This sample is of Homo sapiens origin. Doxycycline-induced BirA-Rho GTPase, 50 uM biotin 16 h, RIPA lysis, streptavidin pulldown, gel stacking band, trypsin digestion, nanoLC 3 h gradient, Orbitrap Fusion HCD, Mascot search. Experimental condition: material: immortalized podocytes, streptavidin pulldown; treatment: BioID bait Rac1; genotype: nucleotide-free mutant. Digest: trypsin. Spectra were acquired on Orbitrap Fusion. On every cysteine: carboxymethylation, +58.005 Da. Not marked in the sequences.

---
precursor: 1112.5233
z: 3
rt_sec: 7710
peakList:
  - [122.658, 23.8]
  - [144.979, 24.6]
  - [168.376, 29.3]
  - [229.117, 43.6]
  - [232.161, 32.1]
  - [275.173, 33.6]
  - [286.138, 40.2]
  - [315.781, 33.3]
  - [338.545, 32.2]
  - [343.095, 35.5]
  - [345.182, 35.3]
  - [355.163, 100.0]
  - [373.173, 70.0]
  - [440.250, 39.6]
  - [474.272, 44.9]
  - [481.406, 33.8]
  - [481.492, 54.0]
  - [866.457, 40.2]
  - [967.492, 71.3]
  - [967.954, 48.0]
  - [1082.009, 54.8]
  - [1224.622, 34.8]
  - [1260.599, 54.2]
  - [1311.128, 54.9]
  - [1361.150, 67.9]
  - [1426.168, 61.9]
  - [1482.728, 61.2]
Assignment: LDGSLETTNEILDSASHDCPLVTQTYGAAAGK [probable]
Modified residues: only the fixed ones
Theoretical neutral mass: 3334.5511 Da
Mass error: -0.9 ppm
Matched intensity: 46%
Backbone bonds with an ion: 9 of 31
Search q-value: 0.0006
From protein: WD repeat domain phosphoinositide-interacting protein 2 (WIPI2, Q9Y4P8)
Protein positions: 375-406
Species: Homo sapiens
Order not fixed by the main ion series: L1-D2, L5-E6, T7-I11, L12-D13, S14-V22, T23-Y26, G27-A29, A30-K32
Fragment ions: 229.12 b(2), 275.17 y(3), 286.14 b(3), 355.16 b(4)-H2O, 373.17 b(4), 474.27 y(6), 967.49 y(10), 967.95 y(19)++, 1082.01 y(21)++, 1361.15 y(26)++